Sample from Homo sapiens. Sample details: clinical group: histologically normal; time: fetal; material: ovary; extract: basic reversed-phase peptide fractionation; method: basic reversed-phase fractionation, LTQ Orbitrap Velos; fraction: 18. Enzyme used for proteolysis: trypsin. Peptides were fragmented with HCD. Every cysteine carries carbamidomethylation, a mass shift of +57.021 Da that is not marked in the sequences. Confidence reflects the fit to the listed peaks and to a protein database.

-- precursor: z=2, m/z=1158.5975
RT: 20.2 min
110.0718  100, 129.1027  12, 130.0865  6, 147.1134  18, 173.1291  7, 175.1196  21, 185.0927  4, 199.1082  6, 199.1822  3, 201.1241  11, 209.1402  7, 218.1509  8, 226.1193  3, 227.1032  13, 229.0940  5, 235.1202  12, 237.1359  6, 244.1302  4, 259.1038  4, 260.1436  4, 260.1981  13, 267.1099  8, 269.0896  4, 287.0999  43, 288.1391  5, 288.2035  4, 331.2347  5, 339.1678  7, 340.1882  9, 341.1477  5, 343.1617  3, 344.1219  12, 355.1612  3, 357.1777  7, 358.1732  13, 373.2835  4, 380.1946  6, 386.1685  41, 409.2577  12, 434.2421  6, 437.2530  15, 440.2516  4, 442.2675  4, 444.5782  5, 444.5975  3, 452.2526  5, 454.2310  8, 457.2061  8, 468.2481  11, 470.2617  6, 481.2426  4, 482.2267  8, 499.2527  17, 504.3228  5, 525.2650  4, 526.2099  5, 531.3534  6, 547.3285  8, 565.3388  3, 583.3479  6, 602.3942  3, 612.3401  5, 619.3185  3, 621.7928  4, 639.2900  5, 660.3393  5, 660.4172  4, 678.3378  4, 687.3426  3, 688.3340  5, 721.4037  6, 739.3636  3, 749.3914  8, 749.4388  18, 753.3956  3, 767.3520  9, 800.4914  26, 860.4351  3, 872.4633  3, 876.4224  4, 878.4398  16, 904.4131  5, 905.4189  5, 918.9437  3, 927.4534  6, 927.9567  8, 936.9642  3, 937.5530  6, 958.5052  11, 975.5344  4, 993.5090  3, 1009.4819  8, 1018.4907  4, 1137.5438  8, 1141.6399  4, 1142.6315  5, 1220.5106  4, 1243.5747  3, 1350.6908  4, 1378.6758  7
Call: DGNVLLHEMQIQHPTASLIAK isolated at M+1
P(correct): 0.55
Runners-up: DGNVLLHEMQIQ(+0.98)HPTASLIAK, probability 0.35
Assigned peaks (top candidate): 147.1134 is y1+ | 218.1509 is y2+ | 331.2347 is y3+ | 531.3534 is y5+ | 602.3942 is y6+ | 800.4914 is y8+ | 937.5530 is y9+ | 287.0999 is b3+ | 386.1685 is b4+ | 499.2527 is b5+ | 612.3401 is b6+ | 749.3914 is b7+ | 878.4398 is b8+ | 1009.4819 is b9+ | 1137.5438 is b10+ | 1378.6758 is b12+ | 129.1027 is y1-H2O+ | 130.0865 is y1-NH3+ | 201.1241 is y2-NH3+ | 269.0896 is b3-H2O+ | 481.2426 is b5-H2O+ | 482.2267 is b5-NH3+ | 860.4351 is b8-H2O+ | 927.4534 is b17-H2O++ | 927.9567 is b17-NH3++ | 259.1038 is a3+ | 358.1732 is a4+ | 721.4037 is a7+ | 1350.6908 is a12+ | 199.1082 is internal PT | 235.1202 is internal HP | 267.1099 is internal HE | 357.1777 is internal PTAS | 380.1946 is internal LHE | 470.2617 is internal PTASL | 526.2099 is internal HEMQ | 583.3479 is internal PTASLI | 110.0718 is imm(H)